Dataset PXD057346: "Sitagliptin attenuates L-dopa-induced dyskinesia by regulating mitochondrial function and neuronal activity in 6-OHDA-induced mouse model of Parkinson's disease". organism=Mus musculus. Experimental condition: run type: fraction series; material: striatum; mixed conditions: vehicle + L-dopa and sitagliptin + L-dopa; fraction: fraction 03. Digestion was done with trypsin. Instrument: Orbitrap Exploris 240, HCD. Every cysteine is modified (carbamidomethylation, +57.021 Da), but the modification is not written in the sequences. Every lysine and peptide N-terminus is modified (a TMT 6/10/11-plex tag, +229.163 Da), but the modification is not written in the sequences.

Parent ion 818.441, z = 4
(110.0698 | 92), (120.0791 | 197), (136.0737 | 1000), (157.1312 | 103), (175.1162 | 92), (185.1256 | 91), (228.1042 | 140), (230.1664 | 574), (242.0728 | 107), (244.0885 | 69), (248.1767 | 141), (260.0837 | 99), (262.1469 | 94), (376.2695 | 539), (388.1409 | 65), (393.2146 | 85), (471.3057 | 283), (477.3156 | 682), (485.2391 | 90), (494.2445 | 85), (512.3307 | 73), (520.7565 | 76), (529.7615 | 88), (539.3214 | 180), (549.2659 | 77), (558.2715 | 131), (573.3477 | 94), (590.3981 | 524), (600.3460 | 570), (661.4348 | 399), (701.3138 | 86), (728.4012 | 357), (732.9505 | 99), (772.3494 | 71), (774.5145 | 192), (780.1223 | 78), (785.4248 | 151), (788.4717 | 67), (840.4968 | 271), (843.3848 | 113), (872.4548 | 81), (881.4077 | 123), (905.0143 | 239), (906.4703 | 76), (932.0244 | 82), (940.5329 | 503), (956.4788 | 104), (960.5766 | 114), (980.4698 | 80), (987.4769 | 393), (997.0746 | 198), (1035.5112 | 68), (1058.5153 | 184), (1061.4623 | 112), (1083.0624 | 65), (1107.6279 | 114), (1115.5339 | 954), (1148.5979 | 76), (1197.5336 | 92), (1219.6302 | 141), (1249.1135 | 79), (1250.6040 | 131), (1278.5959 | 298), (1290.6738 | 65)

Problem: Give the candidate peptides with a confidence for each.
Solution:
1) AGLEQGSDAGYLAESQKFGELALTK 99%

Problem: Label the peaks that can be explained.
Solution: 120.08 imm(F); 136.07 imm(Y); 157.13 int. LA-CO; 185.13 int. LA; 230.17 whole tag; 242.07 int. GSD-H2O; 244.09 int. DAG; 260.08 int. GSD; 376.27 y1; 388.14 int. QGSD; 471.31 b3; 477.32 y2; 573.35 int. SQK; 590.40 y3; 600.35 b4; 661.43 y4; 728.40 b5; 732.95 y9 2+; 774.51 y5; 785.42 b6; 788.47 y10-NH3 2+; 840.50 y11 2+; 872.45 b7; 905.01 y12 2+; 932.02 y13-NH3 2+; 940.53 y13 2+; 960.58 y7; 987.48 b8; 997.07 y14 2+; 1058.52 b9; 1115.53 b10; 1249.11 b20 2+; 1250.60 a11; 1278.60 b11

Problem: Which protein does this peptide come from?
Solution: Trifunctional enzyme subunit alpha, mitochondrial (Hadha, Q8BMS1), residues 310 to 334.

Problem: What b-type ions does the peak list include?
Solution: b3, b4, b5, b6, b7, b8, b9, b10, b11 and b20.